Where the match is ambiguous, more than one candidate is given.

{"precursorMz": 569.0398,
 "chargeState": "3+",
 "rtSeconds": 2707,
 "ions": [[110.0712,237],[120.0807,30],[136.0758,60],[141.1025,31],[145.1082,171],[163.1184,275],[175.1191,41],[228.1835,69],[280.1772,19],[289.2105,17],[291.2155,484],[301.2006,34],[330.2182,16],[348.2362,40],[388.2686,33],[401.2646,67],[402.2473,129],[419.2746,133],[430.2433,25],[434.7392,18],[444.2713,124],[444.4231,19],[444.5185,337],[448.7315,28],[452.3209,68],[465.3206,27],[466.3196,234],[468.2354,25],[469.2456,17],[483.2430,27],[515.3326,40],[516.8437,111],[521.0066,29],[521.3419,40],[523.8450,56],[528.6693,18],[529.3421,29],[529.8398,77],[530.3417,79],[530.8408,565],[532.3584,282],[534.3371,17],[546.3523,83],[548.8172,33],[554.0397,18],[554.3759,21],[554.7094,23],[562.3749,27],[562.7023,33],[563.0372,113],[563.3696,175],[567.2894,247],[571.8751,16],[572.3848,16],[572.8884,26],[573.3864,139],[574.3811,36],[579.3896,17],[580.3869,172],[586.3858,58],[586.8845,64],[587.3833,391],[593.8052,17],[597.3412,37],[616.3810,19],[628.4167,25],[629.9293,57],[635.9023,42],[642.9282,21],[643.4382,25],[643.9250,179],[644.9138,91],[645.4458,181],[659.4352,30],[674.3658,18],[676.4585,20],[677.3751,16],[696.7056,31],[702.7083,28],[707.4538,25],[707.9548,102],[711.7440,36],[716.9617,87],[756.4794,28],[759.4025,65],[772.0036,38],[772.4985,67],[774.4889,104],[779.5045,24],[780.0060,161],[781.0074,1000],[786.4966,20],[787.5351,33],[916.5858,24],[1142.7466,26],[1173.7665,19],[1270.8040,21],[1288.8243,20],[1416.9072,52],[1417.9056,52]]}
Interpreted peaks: 145.11 [whole tag], 291.22 [y1], 330.22 [b3++], 401.26 [y2-H2O], 402.25 [y2-NH3], 419.27 [y2], 466.32 [b4++], 515.33 [y3-NH3], 523.85 [y6++], 530.84 [b5++], 532.36 [y3], 546.35 [b2], 563.04 [precursor-H2O+++], 563.37 [precursor-NH3+++], 571.88 [y7-NH3++], 580.39 [y7++], 587.38 [b6++], 628.42 [y4-NH3], 635.90 [y8-H2O++], 643.93 [b7++], 644.91 [y8++], 645.45 [y4], 659.44 [b3], 707.95 [b8++], 756.48 [y5-H2O], 774.49 [y5], 1142.75 [y7-NH3], 1173.77 [b6], 1270.80 [y8-H2O]
Best hit: (+144.10)-K(+144.10)ELK(+144.10)ELIQK(+144.10), probability 0.99
Precursor error: -1.2 ppm | Intensity explained: 46% | Organism: Homo sapiens | Precursor neutral mass: 1704.098 Da

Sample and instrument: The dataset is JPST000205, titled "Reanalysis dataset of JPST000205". The sample originates from Homo sapiens. Sample conditions: strain: HCT116; material: cells; health: colorectal cancer; itraq mix: metastatic clone (116, 117) vs non-metastatic parent clone (114, 115). Proteins were digested with trypsin. These spectra were measured on LTQ Orbitrap Velos.